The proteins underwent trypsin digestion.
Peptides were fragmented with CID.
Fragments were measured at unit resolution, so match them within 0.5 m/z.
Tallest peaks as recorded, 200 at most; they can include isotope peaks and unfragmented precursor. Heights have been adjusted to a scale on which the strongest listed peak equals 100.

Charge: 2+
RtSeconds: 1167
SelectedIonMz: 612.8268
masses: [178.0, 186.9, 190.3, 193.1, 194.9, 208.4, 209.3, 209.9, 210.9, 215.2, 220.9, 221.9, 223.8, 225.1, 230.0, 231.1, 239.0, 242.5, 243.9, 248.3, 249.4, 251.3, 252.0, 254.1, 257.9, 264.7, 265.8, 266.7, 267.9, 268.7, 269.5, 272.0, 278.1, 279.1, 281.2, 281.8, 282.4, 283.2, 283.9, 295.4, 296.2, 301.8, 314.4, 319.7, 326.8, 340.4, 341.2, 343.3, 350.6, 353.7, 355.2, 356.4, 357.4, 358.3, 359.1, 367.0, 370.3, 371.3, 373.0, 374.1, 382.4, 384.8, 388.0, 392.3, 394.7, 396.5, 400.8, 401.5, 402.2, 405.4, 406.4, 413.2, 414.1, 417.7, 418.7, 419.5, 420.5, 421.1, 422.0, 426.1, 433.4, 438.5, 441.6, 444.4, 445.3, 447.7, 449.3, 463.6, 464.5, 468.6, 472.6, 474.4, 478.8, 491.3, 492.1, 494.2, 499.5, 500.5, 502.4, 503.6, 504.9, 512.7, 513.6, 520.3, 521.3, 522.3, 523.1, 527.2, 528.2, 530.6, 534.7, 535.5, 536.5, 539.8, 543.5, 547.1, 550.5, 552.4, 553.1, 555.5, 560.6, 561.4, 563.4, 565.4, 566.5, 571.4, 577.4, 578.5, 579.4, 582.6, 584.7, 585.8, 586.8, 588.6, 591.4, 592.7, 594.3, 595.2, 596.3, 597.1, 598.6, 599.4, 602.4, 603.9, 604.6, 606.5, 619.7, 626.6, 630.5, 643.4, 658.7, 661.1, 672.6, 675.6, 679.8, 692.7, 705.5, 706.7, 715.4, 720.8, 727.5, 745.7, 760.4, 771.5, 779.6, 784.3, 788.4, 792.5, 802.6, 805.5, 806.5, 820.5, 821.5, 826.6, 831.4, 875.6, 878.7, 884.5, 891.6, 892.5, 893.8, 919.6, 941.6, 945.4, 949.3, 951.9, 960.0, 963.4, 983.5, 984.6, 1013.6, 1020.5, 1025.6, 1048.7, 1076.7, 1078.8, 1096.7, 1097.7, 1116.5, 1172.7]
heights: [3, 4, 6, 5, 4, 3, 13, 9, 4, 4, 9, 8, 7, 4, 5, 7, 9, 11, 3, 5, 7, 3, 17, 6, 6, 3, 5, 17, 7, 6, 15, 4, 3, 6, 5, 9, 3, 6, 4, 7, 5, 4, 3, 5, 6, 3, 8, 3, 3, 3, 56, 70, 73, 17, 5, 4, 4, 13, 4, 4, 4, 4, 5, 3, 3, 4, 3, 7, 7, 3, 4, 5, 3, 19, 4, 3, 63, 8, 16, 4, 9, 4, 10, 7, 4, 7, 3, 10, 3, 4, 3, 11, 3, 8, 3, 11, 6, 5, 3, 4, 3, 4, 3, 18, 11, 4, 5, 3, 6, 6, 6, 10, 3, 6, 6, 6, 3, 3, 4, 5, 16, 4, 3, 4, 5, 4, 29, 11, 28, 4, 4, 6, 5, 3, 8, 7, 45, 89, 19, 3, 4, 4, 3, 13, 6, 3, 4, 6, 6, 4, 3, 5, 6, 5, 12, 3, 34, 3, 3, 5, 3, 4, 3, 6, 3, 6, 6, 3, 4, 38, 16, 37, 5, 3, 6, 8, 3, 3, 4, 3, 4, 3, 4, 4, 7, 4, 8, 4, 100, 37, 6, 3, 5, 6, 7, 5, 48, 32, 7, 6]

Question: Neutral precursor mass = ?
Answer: The m/z less the proton mass (1.00728), all multiplied by 2, is 1223.639 Da.

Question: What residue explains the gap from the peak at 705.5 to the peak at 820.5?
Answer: The spacing comes out at 115.0. That corresponds to aspartate (D), residue mass 115.0.

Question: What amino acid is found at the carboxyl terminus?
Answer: Lysine, i.e. K.

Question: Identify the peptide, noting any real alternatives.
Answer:
  KLYDVADTATK, probability 0.99

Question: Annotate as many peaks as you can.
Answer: 983.5 y9, 420.5 y4, 1096.7 y10, 805.5 b7, 984.6 y9 M+1, 820.5 y8, 705.5 y7, 1097.7 y10 M+1, 520.3 b4, 806.5 b7 M+1, 603.9 parent-H2O++, 535.5 y5, 591.4 a5, 248.3 y2, 821.5 y8 M+1, 602.4 b5-NH3, 536.5 y5 M+1, 405.4 b3, 706.7 y7 M+1